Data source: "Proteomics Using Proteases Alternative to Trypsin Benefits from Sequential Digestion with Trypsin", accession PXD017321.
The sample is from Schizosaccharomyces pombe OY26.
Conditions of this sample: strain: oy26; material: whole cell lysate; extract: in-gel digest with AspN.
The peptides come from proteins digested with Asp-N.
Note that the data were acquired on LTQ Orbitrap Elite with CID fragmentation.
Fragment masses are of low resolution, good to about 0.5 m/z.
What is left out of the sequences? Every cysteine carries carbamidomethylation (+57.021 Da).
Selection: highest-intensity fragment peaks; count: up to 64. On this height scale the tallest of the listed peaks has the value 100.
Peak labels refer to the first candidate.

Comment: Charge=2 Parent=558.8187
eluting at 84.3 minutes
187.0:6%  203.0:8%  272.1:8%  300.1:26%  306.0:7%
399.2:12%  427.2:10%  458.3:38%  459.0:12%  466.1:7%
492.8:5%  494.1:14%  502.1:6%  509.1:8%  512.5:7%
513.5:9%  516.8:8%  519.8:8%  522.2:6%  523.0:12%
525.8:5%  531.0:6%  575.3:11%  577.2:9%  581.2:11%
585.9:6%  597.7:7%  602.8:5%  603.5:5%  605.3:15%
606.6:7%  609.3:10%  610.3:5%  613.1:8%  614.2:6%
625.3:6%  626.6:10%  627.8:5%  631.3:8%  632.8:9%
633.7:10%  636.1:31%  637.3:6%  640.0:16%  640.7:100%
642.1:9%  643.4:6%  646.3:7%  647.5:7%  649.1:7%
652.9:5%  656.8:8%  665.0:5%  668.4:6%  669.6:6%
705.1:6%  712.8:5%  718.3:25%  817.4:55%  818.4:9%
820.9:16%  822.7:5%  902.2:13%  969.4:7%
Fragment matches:
mz,ion
605.3,y5
718.3,y6 +L
817.4,y7 +V
300.1,b2 +LW
399.2,b3 +V
969.4,b8
272.1,a2
818.4,y7 isotope
Putative IDs:
  LWVLKTVEE, probability 99%
Modifications: none | Formula: C53H85N11O15 | Monoisotopic mass: 1115.6227 Da | Precursor error: +0.2 ppm | Intensity explained: 21% | Bonds covered: 4 of 8 | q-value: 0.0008 | Protein: Plasma membrane ATPase 1 (pma1, P09627) | Observed mass: 1115.623 Da